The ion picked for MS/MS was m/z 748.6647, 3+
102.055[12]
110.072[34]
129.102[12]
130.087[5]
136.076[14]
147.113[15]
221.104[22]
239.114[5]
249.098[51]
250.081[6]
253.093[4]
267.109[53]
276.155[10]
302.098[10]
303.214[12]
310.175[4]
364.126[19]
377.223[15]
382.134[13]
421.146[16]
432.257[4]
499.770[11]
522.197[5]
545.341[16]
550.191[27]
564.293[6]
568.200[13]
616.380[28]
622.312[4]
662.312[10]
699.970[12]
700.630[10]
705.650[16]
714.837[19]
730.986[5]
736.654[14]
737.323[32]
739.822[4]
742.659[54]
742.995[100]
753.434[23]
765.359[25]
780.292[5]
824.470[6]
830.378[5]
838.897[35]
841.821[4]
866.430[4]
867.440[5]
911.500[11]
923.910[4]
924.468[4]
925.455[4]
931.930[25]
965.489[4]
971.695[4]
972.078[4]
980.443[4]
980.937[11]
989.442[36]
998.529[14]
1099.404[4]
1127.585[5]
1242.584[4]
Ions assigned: [(147.113, "y1 +K"), (303.214, "y2 +R"), (432.257, "y3 +E"), (545.341, "y4 +L"), (616.380, "y5 +A"), (753.434, "y6 +H"), (377.223, "y6(2+)"), (824.470, "y7 +A"), (911.500, "y8 +S"), (998.529, "y9 +S"), (499.770, "y9(2+)"), (1127.585, "y10 +E"), (564.293, "y10(2+)"), (714.837, "y13(2+) +GED"), (765.359, "y14(2+) +T"), (838.897, "y15(2+) +F"), (931.930, "y17(2+) +GE"), (989.442, "y18(2+) +D"), (705.650, "y19(3+) +H"), (267.109, "b2 +EH"), (382.134, "b3 +D"), (568.200, "b5 +GE"), (129.102, "y1-H2O"), (130.087, "y1-NH3"), (830.378, "y15-NH3(2+)"), (980.443, "y18-H2O(2+)"), (980.937, "y18-NH3(2+)"), (249.098, "b2-H2O"), (364.126, "b3-H2O"), (421.146, "b4-H2O"), (550.191, "b5-H2O"), (1099.404, "b10-H2O"), (102.055, "a1"), (239.114, "a2"), (742.659, "precursor-H2O(3+)"), (742.995, "precursor-NH3(3+)"), (253.093, "internal HD"), (302.098, "internal DGE"), (110.072, "immonium H")]
Call: EHDGEFTGEDESSAHALERK (confidence 0.99)
PTMs: none
Formula: C92H138N28O38
Theoretical neutral mass: 2242.9727 Da
Precursor error: -0.2 ppm
Share of listed intensity explained: 79%
Bond coverage: 16 of 19
Source protein: Bromodomain adjacent to zinc finger domain protein 2B (BAZ2B, Q9UIF8)
Protein positions: 1846-1865
Taxon: Homo sapiens
Precursor neutral mass: 2242.972 Da
Order taken from the database: G4-E5, G8-D10

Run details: Material from Homo sapiens was analysed. Conditions of this sample: method: Q Exactive, LC-MS/MS. Digestion was done with trypsin. Spectra were acquired by HCD fragmentation.